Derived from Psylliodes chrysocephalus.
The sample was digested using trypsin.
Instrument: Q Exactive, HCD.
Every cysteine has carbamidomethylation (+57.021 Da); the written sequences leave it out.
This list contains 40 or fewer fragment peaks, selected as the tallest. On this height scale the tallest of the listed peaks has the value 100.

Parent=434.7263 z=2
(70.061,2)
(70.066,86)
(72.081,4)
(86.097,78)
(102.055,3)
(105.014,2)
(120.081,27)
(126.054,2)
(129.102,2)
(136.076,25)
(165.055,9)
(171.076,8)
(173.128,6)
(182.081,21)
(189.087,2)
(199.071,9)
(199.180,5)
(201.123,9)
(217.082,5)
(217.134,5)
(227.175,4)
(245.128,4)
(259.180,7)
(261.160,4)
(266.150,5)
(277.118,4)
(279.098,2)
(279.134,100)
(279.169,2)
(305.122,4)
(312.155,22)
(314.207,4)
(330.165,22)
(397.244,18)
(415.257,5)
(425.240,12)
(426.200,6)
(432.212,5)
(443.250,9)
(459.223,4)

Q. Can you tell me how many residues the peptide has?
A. 7 residues long.

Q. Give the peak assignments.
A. {"182.081": "y1", "279.134": "y2", "426.200": "y3", "217.082": "b2", "330.165": "b3", "443.250": "b4", "199.071": "b2-H2O", "312.155": "b3-H2O", "425.240": "b4-H2O", "102.055": "a1", "189.087": "a2", "415.257": "a4", "173.128": "internal SL-CO", "199.180": "internal LI-CO", "201.123": "internal SL", "217.134": "internal FP-CO", "227.175": "internal LI", "245.128": "internal FP", "261.160": "internal IF", "314.207": "internal SLI", "70.066": "immonium P", "86.097": "immonium L/I", "120.081": "immonium F", "136.076": "immonium Y"}

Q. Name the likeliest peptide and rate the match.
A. ESLIFPY 0.95

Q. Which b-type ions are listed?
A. b2, b3 and b4.

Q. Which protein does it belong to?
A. Isocitrate dehydrogenase [NADP] (PSYICH_LOCUS5210, A0A9P0CM69), residues 62 to 68.

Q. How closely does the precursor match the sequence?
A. The error is +0.3 ppm relative to the theoretical m/z of 434.7262.